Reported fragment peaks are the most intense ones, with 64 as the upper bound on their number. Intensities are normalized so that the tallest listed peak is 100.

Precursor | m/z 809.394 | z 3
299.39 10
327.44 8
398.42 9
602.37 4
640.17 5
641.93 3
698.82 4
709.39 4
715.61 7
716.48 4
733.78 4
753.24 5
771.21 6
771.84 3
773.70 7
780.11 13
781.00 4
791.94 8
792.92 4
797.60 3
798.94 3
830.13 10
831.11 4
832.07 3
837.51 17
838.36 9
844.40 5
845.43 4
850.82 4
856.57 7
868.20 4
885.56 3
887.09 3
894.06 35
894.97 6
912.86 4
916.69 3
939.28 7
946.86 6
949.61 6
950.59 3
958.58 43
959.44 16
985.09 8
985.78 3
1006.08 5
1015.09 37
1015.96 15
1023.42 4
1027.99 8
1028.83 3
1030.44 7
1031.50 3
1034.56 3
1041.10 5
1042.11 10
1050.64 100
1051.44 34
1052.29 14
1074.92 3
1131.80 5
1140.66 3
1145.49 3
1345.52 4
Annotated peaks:
299.39,a(2)
327.44,b(2)
398.42,b(3)
715.61,y(6)
716.48,y(6) isotope
780.11,y(13) 2+
791.94,b(13) 2+
837.51,y(14) 2+
856.57,b(14) 2+
894.06,y(15) 2+
958.58,y(16) 2+
1015.09,y(17) 2+
1034.56,b(17) 2+
1050.64,y(18) 2+
1140.66,b(19) 2+
Proposed peptide: YYALELDQREDGEEIQDVLK, 99%
Formula: C106H164N26O39
Monoisotopic mass: 2425.1649 Da
Intensity explained: 51%
Backbone bonds with an ion: 10 of 19
Source protein: Glutaredoxin-2, mitochondrial (BEMITA_LOCUS12212, A0A9P0AG57)
Position in protein: 68-87
Organism: Bemisia tabaci
Observed mass: 2425.160 Da

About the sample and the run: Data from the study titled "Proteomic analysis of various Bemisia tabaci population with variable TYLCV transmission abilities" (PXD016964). The sample comes from Bemisia tabaci. Adults ground in liquid nitrogen, TCA-acetone precipitation, urea solubilisation, DTT reduction, MMTS blocking, trypsin digestion, SPE desalting; nanoLC C18 on LTQ Orbitrap Velos, top-10 DDA, triplicate injections with blanks. Recorded for this sample: material: whole adult insects; medium: cotton seedlings. Proteins were digested with trypsin. Mass spectrometer used: LTQ Orbitrap Velos. Fragment tolerance: 0.5 m/z.